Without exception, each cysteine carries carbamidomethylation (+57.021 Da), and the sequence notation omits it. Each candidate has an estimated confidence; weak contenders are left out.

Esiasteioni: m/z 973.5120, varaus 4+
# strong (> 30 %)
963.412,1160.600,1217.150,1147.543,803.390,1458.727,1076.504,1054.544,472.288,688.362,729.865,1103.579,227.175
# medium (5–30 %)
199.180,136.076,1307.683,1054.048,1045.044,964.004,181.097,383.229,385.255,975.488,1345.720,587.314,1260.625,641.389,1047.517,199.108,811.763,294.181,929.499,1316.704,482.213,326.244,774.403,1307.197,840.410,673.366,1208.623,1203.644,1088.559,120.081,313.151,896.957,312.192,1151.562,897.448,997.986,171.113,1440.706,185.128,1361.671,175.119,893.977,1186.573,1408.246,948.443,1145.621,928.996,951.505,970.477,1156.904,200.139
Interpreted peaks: 963.412 -> y8; 1160.600 -> b21^2+; 1217.150 -> b22^2+; 1147.543 -> y10; 803.390 -> y7; 1458.727 -> y13; 1076.504 -> y9; 1054.544 -> b19^2+ 13C; 472.288 -> y4; 688.362 -> y6; 729.865 -> y13^2+; 1103.579 -> b20^2+; 227.175 -> b2; 199.180 -> a2; 136.076 -> immonium Y; 1307.683 -> b24-NH3^2+; 1054.048 -> b19^2+; 1045.044 -> b19-H2O^2+; 964.004 -> b18-NH3^2+; 181.097 -> int(PT-H2O); 383.229 -> int(PTIA); 385.255 -> y3; 1345.720 -> b12; 587.314 -> y5; 1260.625 -> y11; 641.389 -> b6; 199.108 -> int(PT); 811.763 -> b22^3+; 294.181 -> int(PLT-H2O); 929.499 -> b17^2+ 13C; 482.213 -> y8^2+; 326.244 -> b3; 1307.197 -> b24-H2O^2+; 673.366 -> b12^2+; 1208.623 -> b22-NH3^2+; 312.192 -> int(PLT); 171.113 -> int(PT-CO); 1440.706 -> y13-H2O; 185.128 -> int(IA); 1361.671 -> y12; 175.119 -> y1; 1408.246 -> b26^2+; 928.996 -> b17^2+
Match: LLVVTDPRADHQPLTEASYVNLPTIALCN[Deamidated]TDSPLR
Conf.: near certain
Also possible: none
Chemical formula: C170H276N46O56S | Precursor error: +7.8 ppm | Explained intensity: 84% | Neutral mass: 3890.019 Da

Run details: The sample originates from Homo sapiens. The sample: material: prostate tissue, FFPE radical prostatectomy; extract: whole cell protein extract, FASP digest; method: super-SILAC spike-in, SAX fractionation, Q Exactive. Proteolytic enzyme: trypsin. The data were collected using HCD fragmentation.